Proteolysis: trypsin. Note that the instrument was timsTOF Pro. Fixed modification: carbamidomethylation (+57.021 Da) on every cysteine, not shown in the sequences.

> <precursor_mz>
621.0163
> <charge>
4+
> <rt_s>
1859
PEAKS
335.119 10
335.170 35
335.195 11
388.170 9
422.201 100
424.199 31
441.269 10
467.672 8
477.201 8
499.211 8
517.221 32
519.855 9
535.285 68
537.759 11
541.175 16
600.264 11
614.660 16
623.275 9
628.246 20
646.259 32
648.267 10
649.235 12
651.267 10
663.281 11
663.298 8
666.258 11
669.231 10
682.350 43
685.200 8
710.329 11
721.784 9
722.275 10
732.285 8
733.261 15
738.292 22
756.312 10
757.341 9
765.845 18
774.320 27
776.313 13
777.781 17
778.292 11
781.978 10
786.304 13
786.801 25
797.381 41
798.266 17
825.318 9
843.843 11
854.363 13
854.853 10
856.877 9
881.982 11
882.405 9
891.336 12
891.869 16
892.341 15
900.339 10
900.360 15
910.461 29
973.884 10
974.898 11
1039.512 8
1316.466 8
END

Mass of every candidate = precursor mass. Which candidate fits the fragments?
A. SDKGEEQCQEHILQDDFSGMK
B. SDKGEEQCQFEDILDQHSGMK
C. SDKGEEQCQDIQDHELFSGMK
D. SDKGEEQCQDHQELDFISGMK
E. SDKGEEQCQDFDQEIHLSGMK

D = SDKGEEQCQDHQELDFISGMK. In terms of matched b and y ions, the counts are 7 for A, 7 for B, 9 for C, 16 for D and 9 for E.

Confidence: 99%
Fragment assignments:
422.201,y4
535.285,y5
682.350,y6
797.381,y7
335.170,y3
646.259,b6
517.221,b5
910.461,y8
774.320,b7
786.801,b13²⁺ iso1
628.246,b6-H2O
765.845,y13-NH3²⁺
777.781,b13-NH3²⁺
541.175,internal CQDH
900.360,b15²⁺
786.304,b13²⁺
854.363,y14²⁺
649.235,b11-NH3²⁺
891.336,b15-H2O²⁺
710.329,y12²⁺
756.312,b7-H2O
973.884,b16²⁺
721.784,b12²⁺
1039.512,y9
499.211,b5-H2O
467.672,b8²⁺